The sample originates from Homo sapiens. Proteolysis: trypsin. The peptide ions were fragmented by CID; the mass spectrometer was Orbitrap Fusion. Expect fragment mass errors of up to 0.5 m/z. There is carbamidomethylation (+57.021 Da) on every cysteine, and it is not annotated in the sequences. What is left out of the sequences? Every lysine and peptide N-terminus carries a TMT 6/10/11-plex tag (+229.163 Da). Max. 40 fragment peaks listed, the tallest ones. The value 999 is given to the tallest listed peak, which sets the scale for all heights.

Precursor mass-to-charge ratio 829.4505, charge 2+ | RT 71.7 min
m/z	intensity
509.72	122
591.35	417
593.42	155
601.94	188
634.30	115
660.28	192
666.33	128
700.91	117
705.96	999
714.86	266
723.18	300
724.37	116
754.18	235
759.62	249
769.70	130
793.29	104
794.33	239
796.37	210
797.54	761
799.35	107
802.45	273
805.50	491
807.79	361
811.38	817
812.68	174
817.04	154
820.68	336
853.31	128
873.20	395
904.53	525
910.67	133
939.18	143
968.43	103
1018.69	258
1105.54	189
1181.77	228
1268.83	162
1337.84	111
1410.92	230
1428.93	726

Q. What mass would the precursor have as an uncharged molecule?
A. From (m/z − 1.00728) × 2 we get 1656.886 Da.

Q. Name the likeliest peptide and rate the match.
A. HLILVVNYSCPN, 99%

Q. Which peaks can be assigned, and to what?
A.
* 754.18 = y6
* 853.31 = y7
* 593.42 = b3
* 805.50 = b5
* 904.53 = b6
* 1018.69 = b7
* 1181.77 = b8
* 591.35 = b8++
* 1268.83 = b9
* 1428.93 = b10
* 1410.92 = b10-H2O
* 820.68 = precursor-H2O++

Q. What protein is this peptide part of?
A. Probable ATP-dependent RNA helicase DDX46 (DDX46, Q7L014), residues 687 to 698.